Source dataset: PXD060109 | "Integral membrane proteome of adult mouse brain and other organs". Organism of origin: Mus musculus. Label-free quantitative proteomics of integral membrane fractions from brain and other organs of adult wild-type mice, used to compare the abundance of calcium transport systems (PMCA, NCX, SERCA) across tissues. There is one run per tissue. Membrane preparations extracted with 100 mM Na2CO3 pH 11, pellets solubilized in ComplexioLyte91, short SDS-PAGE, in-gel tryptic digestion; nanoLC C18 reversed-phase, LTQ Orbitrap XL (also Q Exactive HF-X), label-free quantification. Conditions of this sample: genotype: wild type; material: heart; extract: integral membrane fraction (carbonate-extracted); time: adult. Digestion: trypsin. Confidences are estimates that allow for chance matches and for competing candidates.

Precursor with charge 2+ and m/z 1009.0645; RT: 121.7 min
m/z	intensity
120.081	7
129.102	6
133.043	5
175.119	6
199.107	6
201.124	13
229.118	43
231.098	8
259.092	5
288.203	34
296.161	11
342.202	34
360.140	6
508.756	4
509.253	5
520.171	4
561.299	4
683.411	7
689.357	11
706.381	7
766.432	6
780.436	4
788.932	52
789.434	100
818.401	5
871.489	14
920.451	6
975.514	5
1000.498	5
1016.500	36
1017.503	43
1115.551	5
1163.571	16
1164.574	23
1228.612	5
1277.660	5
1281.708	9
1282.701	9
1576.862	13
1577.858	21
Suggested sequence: VELVPPTPAEIPTAIQS(+27.99)VK
Est. probability: 0.25
Not ruled out: VELVPPTPAEIPT(+27.99)AIQSVK [0.10]
Precursor neutral mass: 2016.114 Da
Interpreted peaks (first sequence): 871.49 is y8, 1281.71 is y12, 1576.86 is y15, 788.93 is y15^2, 229.12 is b2, 342.20 is b3, 129.10 is y1-H2O, 201.12 is a2, 296.16 is int PPT, 1282.70 is y12 13C, 1577.86 is y15 13C